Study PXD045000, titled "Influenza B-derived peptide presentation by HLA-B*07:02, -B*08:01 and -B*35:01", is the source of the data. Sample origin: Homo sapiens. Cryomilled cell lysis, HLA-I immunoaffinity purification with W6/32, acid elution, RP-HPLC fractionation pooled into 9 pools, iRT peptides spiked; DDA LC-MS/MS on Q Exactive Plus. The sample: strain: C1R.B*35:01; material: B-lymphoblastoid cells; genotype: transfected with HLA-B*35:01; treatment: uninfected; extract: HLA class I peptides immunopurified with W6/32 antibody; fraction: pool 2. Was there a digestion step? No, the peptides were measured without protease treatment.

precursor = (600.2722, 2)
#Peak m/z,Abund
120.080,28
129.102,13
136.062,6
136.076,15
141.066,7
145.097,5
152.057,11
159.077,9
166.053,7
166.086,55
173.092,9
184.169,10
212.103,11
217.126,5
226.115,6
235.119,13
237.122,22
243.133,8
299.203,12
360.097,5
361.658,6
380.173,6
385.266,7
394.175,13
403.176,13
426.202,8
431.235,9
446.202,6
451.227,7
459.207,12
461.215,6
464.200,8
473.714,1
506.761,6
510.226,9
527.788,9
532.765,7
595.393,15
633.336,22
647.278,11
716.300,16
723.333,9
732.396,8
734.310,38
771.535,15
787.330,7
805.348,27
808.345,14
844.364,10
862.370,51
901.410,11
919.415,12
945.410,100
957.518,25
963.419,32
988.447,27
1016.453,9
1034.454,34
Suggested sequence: HPPEADSAGTAF (0.99)
Precursor mass error: +3.6 ppm
Explained intensity: 58%
Bonds covered: 8 of 11
Neutral mass: 1198.530 Da
Order taken from the database: H1-P2, P3-E4, A5-D6
Fragment matches: 166.09 -> y1; 237.12 -> y2; 235.12 -> b2; 461.22 -> b4; 647.28 -> b6; 734.31 -> b7; 805.35 -> b8; 403.18 -> b8^2; 862.37 -> b9; 963.42 -> b10; 1034.45 -> b11; 716.30 -> b7-18; 787.33 -> b8-18; 394.18 -> b8-18^2; 844.36 -> b9-18; 945.41 -> b10-18; 1016.45 -> b11-18; 141.07 -> internal-SA-18; 145.10 -> internal-TA-28; 159.08 -> internal-SA; 173.09 -> internal-TA; 120.08 -> imm F